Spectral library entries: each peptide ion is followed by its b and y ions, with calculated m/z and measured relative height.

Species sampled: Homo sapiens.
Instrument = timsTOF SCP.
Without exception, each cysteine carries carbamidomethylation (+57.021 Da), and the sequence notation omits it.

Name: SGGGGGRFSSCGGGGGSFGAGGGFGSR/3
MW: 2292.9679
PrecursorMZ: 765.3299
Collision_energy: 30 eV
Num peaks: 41
233.624 418 y4++
259.104 253 b4+
316.125 219 b5+
319.172 517 y3+
354.675 408 y8++
373.147 283 b6+
383.186 99 y9++
456.720 432 y10++
466.241 422 y4+
500.236 303 y11++
505.709 278 b11++
523.262 273 y5+
529.248 104 b7+
562.731 442 b13++
580.284 268 y6+
585.768 253 y14++
591.241 393 b14++
614.279 586 y15++
619.752 422 b15++
637.305 487 y7+
642.789 383 y16++
648.263 368 b16++
676.316 45 b8+
691.779 328 b17++
708.342 457 y8+
722.805 169 y17++
763.348 229 b9+
765.313 418 b18++
765.364 999 y9+
766.321 358 y18++
793.824 244 b19++
829.342 408 b20++
850.380 174 b10+
912.432 194 y10+
999.464 164 y11+
1010.411 229 b11+
1046.954 263 y24++
1056.486 94 y12+
1075.464 109 y25++
1113.507 94 y13+
1124.454 219 b13+

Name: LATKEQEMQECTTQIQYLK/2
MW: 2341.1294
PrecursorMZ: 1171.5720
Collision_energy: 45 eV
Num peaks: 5
414.271 577 b4+
551.319 408 y4+
664.403 886 y5+
800.415 464 b7+
893.509 999 y7+

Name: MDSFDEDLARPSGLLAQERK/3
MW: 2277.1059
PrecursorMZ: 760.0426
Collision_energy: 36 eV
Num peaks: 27
247.075 898 b2+
303.214 415 y2+
316.180 466 y5++
334.107 427 b3+
429.264 724 y7++
432.257 517 y3+
481.175 163 b4+
549.817 331 y10++
560.315 539 y4+
596.202 253 b5+
627.867 567 y11++
631.352 500 y5+
663.386 466 y12++
719.928 286 y13++
725.245 118 b6+
744.436 225 y6+
777.442 337 y14++
840.272 275 b7+
841.963 887 y15++
899.476 999 y16++
914.542 163 y8+
973.010 270 y17++
988.457 544 b18++
1016.527 236 y18++
1074.040 107 y19++
1098.627 253 y10+
1180.494 264 b10+

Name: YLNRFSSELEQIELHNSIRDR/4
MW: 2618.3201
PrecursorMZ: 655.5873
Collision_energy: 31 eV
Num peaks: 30
274.153 272 b4++
277.155 149 b2+
391.203 149 b6++
434.719 162 b7++
449.236 292 y7++
499.241 165 b8++
505.778 311 y8++
547.299 117 b4+
555.783 185 b9++
570.299 999 y9++
620.304 159 b10++
626.841 558 y10++
646.363 143 y5+
684.333 321 b11++
690.871 678 y11++
694.367 29 b5+
740.875 234 b12++
755.392 649 y12++
760.406 29 y6+
781.399 178 b6+
811.934 263 y13++
868.431 117 b7+
897.465 29 y7+
919.971 133 y15++
963.487 107 y16++
997.474 149 b8+
1037.022 149 y17++
1110.558 152 b9+
1139.592 36 y9+
1239.600 126 b10+

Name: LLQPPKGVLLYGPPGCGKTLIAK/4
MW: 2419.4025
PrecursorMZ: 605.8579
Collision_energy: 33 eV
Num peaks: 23
218.150 474 y2+
331.234 587 y3+
445.760 237 y8++
452.287 453 b4+
474.271 773 y9++
522.797 669 y10++
545.366 381 y5+
571.324 793 y11++
599.834 608 y12++
640.392 402 b12++
677.434 268 b6+
681.366 814 y13++
730.482 525 y7+
734.456 278 b7+
833.524 443 b8+
872.495 340 y17++
890.513 391 y8+
936.542 690 y18++
946.608 93 b9+
1044.587 999 y10+
1045.595 412 b20++
1141.640 546 y11+
1198.661 268 y12+